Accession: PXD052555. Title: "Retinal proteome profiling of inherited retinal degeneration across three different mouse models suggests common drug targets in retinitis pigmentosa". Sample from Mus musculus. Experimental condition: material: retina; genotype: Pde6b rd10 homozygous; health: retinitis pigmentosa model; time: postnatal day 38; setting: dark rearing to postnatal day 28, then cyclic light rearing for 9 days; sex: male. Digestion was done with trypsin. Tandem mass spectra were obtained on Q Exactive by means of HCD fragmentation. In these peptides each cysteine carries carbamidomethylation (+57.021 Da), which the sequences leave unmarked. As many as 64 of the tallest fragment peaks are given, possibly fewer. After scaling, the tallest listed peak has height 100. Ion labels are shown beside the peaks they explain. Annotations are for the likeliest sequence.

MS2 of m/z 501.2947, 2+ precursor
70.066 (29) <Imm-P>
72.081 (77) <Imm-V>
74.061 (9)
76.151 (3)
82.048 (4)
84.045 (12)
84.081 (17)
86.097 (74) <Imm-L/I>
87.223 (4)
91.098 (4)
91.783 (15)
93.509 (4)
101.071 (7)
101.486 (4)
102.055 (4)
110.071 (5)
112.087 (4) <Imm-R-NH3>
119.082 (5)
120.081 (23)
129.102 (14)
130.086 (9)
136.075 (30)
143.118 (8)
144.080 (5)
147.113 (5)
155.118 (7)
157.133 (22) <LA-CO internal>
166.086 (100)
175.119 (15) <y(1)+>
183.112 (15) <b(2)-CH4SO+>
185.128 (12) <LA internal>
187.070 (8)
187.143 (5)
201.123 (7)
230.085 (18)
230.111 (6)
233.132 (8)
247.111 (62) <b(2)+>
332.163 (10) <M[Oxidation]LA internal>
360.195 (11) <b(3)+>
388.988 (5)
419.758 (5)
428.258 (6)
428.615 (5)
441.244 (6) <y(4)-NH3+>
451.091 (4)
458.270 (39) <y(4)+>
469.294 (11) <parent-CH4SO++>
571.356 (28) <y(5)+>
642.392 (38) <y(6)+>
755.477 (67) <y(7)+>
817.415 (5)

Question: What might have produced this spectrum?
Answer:
#1 VM[Oxidation]LALPSVR [0.99]

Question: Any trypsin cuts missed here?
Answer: Count: 0.

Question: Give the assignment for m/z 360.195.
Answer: The ion observed at m/z 360.195 is b(3)+. It represents the first 3 residues (VML), charge 1+.